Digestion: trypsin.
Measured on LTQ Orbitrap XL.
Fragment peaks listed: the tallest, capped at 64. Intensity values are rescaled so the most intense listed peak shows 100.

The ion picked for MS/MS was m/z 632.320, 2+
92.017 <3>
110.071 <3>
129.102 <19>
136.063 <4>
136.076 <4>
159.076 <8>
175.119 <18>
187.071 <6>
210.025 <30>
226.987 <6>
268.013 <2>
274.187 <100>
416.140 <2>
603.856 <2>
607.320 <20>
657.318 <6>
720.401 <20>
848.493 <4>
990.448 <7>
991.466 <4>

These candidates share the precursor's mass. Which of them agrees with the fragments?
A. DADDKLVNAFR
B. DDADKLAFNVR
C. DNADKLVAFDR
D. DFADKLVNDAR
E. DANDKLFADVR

Best fit: E
The matched b and y ions number 2 for A, 3 for B, 6 for C, 1 for D and 9 for E.

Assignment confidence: 99%
Peak identities: 159.08 a2 | 175.12 y1 | 187.07 b2 | 274.19 y2 | 416.14 b4 | 607.32 y5 | 657.32 b6 | 720.40 y6 | 848.49 y7 | 990.45 b9